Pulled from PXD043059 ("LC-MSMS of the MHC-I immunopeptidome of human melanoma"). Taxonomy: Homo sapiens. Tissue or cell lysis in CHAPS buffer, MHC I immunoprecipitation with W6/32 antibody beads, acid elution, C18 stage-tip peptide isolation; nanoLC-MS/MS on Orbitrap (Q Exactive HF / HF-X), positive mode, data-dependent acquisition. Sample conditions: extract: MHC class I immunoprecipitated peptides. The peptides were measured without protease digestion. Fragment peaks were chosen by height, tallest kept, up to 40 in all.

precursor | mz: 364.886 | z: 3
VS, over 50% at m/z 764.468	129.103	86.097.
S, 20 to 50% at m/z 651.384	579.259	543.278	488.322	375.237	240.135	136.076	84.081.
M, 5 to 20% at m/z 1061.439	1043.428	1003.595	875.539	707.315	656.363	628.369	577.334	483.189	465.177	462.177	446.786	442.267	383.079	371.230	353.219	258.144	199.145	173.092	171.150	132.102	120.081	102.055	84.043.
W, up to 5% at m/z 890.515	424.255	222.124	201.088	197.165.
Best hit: AEKLYLRSI - almost certain
Modified residues: none; Molecular formula: C50H85N13O14; Calculated monoisotopic mass: 1091.6339 Da; Share of listed intensity explained: 65%; Measured neutral mass: 1091.636 Da; Residues whose order the peaks leave open: A1-E2, R7-S8
Peaks accounted for: 132.102: y1+ | 375.237: y3+ | 488.322: y4+ | 651.384: y5+ | 764.468: y6+ | 446.786: y7++ | 201.088: b2+ | 442.267: b4+ | 875.539: y7-NH3+ | 1003.595: y8-H2O+ | 424.255: b4-H2O+ | 173.092: a2+ | 240.135: internal EK-H2O | 258.144: internal EK | 353.219: internal EKL-H2O | 371.230: internal EKL | 84.043: immonium E-H2O | 84.081: immonium K-NH3 | 86.097: immonium L/I | 102.055: immonium E | 136.076: immonium Y